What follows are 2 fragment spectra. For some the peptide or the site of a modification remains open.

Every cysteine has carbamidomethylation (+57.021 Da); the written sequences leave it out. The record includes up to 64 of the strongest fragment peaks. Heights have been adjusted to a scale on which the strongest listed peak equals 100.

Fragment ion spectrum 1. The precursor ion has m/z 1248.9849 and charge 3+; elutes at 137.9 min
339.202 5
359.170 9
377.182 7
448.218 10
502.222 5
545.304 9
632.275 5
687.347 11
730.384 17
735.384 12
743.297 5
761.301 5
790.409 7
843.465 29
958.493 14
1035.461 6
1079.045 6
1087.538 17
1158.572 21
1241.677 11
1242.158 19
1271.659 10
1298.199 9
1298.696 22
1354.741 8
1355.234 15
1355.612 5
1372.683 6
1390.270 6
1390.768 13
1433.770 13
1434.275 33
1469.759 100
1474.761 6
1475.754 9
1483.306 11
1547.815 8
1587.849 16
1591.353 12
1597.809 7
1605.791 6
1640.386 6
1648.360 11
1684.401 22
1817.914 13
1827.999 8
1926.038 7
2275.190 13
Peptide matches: {"FTQANSEVSALLGRIPAAVGYQPTLAEDLGQLQER at M+2": "99%"}
PTMs: none
Annotation: 1469.759 is y(13)+; 1434.275 is y(27)++ isotope; 843.465 is y(7)+; 1298.696 is y(24)++ isotope; 1158.572 is y(10)+; 730.384 is y(6)+; 1087.538 is y(9)+; 1587.849 is b(15)+; 1355.234 is y(25)++ isotope; 958.493 is y(8)+; 1817.914 is y(16)+; 1390.768 is y(26)++ isotope; 1433.770 is y(27)++; 735.384 is y(13)++; 1591.353 is y(30)++; 1648.360 is y(31)++; 1483.306 is y(28)++; 1271.659 is y(11)+; 448.218 is b(4)+; 1475.754 is b(14)+ isotope; 359.170 is b(3)-H2O+; 1298.199 is y(24)++; 545.304 is y(4)+; 1547.815 is y(29)++; 1354.741 is y(25)++; 1597.809 is y(14)+; 377.182 is b(3)+; 1926.038 is b(19)+; 790.409 is y(14)-H2O++; 1390.270 is y(26)++; 1474.761 is b(14)+; 1035.461 is b(10)+; 761.301 is b(7)-NH3+; 339.202 is int(PAAV); 632.275 is b(6)-NH3+

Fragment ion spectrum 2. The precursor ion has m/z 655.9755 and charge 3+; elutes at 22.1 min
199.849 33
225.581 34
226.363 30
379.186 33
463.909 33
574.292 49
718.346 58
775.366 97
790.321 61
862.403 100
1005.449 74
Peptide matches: {"SKPSSTSASGDVSGGSGGGGQAK": "60%", "anything else": "40%"}
Annotation: 862.403 is y(11)+; 775.366 is y(10)+; 1005.449 is b(11)+; 718.346 is y(9)+; 574.292 is y(7)+; 379.186 is y(10)-H2O++

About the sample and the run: The study's record names Leishmania tarentolae and Trypanosoma cruzi cruzi. Digestion enzyme: trypsin. The mass spectrometer was Q Exactive.